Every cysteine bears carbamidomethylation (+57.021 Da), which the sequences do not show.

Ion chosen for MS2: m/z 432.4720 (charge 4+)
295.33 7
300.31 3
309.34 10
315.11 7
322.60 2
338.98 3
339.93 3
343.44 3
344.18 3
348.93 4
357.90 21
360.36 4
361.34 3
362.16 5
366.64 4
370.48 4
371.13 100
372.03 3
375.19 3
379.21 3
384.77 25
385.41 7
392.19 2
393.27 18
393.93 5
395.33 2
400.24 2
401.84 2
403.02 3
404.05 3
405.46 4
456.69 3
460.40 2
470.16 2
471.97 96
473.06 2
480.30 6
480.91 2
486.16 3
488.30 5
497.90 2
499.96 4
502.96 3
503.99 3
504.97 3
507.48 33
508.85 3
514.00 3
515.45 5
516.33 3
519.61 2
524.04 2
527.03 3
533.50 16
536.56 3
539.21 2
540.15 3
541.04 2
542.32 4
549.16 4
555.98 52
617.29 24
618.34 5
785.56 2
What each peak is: -
Candidate: no peptide assigned
Observed mass: 1725.859 Da

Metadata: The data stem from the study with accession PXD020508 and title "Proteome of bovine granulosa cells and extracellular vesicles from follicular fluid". The biological source of the sample is Bos taurus. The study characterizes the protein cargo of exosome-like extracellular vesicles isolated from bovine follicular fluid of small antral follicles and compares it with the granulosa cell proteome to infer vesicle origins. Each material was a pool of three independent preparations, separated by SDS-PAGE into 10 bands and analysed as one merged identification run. Enzyme: trypsin. Analysis was carried out on LTQ Orbitrap Velos. Fragments were measured at unit resolution, so match them within 0.5 m/z.